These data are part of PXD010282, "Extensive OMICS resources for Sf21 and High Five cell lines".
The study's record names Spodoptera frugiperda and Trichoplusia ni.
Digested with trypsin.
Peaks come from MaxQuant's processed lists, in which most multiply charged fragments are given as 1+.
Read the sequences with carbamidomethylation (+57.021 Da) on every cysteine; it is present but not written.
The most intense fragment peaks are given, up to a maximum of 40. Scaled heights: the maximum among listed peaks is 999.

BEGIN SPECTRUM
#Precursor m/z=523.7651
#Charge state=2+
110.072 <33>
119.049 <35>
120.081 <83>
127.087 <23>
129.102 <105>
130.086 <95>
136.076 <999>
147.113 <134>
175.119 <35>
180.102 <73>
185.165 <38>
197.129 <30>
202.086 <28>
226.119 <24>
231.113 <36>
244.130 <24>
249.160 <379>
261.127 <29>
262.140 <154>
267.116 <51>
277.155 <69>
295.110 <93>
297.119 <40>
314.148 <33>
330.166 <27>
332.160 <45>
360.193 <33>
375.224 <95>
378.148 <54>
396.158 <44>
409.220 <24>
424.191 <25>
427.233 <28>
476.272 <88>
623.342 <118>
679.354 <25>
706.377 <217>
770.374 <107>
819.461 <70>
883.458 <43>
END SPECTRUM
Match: YLM[+15.9949]FTLDK 99%
Mods: oxidation on M3; Elemental formula: C49H75N9O14S; Calculated mass: 1045.5154 Da; Cleavages seen: 7 of 7; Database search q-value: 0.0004; Precursor neutral mass: 1045.516 Da
Fragment ions:
* 120.08 = immonium F
* 129.10 = y1-H2O
* 130.09 = y1-NH3
* 136.08 = immonium Y
* 147.11 = y1
* 244.13 = y2-H2O
* 249.16 = a2
* 261.13 = internal-LM[+15.9949]
* 262.14 = y2
* 267.12 = internal-M[+15.9949]F-CO
* 277.16 = b2
* 295.11 = internal-M[+15.9949]F
* 330.17 = internal-TLD
* 360.19 = b3-CH4SO
* 375.22 = y3
* 378.15 = internal-M[+15.9949]FT-H2O
* 396.16 = internal-M[+15.9949]FT
* 424.19 = b3
* 476.27 = y4
* 623.34 = y5
* 706.38 = y6-CH4SO
* 770.37 = y6
* 819.46 = y7-CH4SO
* 883.46 = y7